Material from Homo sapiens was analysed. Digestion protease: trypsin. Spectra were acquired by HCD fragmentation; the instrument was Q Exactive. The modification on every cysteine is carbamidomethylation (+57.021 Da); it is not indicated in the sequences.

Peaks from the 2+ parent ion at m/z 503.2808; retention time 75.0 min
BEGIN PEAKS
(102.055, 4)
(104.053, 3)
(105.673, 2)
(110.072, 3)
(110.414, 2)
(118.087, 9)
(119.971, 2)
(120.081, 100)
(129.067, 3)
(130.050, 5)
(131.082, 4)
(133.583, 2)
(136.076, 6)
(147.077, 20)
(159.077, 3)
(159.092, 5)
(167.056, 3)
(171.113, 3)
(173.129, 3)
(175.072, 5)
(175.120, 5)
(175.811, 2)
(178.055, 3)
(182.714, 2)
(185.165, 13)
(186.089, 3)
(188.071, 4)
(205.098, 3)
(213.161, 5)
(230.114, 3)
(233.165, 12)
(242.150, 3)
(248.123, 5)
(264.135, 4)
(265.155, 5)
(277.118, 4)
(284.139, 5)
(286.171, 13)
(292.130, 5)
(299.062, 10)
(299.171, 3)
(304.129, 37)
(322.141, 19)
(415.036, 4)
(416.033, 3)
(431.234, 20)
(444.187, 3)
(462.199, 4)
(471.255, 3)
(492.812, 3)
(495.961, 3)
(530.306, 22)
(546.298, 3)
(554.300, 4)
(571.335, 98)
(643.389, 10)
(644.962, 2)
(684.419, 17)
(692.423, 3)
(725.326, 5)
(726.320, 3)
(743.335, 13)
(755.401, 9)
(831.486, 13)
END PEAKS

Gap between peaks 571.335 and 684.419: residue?
Measured gap 113.084 versus residue mass 113.084: a match to leucine or isoleucine (L/I).

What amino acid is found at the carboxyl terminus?
Residue: arginine (R).

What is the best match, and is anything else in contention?
SSFLPWIR (confidence 90%)

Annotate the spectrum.
175.120  y1
571.335  y4
286.171  y4^2
684.419  y5
831.486  y6
175.072  b2
322.141  b3
554.300  y4-NH3
304.129  b3-H2O
147.077  a2
284.139  PW internal
120.081  Imm-F
159.092  Imm-W

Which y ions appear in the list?
y1, y4, y5 and y6.

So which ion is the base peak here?
The signal at m/z 120.081 corresponds to Imm-F, namely the immonium ion of phenylalanine.

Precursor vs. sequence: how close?
Compared with the calculated m/z (503.2795), the error amounts to +2.7 ppm.

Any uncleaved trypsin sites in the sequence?
No, none.